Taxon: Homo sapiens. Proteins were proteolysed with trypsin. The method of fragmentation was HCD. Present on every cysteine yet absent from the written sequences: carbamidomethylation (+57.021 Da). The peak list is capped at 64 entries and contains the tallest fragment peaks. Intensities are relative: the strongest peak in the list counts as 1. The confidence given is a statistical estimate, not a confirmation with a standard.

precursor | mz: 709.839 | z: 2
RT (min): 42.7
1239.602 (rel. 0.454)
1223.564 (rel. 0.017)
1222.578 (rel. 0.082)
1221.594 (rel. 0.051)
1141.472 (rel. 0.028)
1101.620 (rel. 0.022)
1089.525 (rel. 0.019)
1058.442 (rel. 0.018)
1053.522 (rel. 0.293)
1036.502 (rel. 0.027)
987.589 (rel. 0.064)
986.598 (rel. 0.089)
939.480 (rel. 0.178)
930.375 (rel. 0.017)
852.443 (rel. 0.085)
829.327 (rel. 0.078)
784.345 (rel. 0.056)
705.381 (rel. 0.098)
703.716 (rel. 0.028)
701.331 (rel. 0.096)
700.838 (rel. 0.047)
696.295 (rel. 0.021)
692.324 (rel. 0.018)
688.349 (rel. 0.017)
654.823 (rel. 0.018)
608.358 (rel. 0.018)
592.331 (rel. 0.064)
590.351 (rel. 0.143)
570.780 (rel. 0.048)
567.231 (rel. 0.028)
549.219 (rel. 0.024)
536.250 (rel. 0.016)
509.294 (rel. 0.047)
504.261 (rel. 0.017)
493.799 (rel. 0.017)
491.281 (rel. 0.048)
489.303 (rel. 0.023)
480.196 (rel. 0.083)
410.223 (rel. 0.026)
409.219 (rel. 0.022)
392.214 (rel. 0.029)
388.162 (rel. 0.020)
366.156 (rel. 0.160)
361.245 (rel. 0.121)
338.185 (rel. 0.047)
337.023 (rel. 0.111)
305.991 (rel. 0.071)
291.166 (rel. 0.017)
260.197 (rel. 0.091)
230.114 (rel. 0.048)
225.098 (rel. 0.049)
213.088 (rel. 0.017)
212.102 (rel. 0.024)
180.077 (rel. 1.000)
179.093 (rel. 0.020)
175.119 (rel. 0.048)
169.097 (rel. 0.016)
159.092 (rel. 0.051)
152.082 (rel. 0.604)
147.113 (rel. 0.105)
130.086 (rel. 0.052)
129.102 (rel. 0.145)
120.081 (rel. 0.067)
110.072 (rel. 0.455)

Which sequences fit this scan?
{"(ac)-HWNSFDTQTLK": "99%"}

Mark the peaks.
110.07,immonium H
120.08,immonium F
129.10,y_1-H2O
130.09,y_1-NH3
147.11,y_1
152.08,a_1
159.09,immonium W
180.08,b_1
212.10,int TQ-H2O
230.11,int TQ
260.20,y_2
361.25,y_3
366.16,b_2
388.16,int WNS
480.20,b_3
489.30,y_4
549.22,b_4-H2O
567.23,b_4
590.35,y_5
688.35,y_6-NH3
696.30,b_5-H2O
700.84,precursor-H2O++
701.33,precursor-NH3++
705.38,y_6
829.33,b_6
852.44,y_7
930.38,b_7
939.48,y_8
1036.50,y_9-NH3
1053.52,y_9
1058.44,b_8
1141.47,b_9-H2O
1221.59,y_10-H2O
1222.58,y_10-NH3
1239.60,y_10

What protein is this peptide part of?
Natural cytotoxicity triggering receptor 3 ligand 1 (NCR3LG1, Q68D85), residues 304 to 314.

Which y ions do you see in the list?
y1, y2, y3, y4, y5, y6, y7, y8, y9 and y10.

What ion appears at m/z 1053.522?
m/z 1053.522 is identified as y_9, representing the last 9 residues (NSFDTQTLK), charge 1+.

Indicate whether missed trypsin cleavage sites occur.
No.